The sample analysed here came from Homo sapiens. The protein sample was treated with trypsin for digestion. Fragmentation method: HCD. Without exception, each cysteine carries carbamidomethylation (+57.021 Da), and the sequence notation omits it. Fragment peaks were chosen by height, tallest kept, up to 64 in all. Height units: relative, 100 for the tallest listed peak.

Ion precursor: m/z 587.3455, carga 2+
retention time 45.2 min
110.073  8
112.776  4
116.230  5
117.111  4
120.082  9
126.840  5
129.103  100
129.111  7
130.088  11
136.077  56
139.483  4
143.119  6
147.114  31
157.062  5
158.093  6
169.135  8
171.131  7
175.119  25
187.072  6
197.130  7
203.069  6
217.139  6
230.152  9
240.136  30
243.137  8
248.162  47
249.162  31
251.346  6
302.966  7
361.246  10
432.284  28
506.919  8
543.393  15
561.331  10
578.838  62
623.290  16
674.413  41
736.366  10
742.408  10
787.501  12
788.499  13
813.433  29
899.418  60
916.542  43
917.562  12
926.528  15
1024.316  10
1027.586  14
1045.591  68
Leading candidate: KQ[Deamidated]ELLEALTK, 0.99
Mods: deamidation on Q2; Formula: C52H92N12O18; Calculated monoisotopic mass: 1172.6653 Da; Mass error: +9.5 ppm; Explained intensity: 61%; Protein match: X-ray repair cross-complementing protein 6 (XRCC6, P12956); Organism: Homo sapiens; Residues whose order the peaks leave open: none
What each peak is: 147.114 [y(1)] | 248.162 [y(2)] | 361.246 [y(3)] | 432.284 [y(4)] | 561.331 [y(5)] | 674.413 [y(6)] | 787.501 [y(7)] | 916.542 [y(8)] | 1045.591 [y(9)] | 742.408 [b(6)] | 813.433 [b(7)] | 926.528 [b(8)] | 1027.586 [b(9)] | 129.103 [y(1)-18] | 130.088 [y(1)-17] | 240.136 [b(2)-18] | 230.152 [a(2)] | 578.838 [prec-17^2+] | 243.137 [internal EL]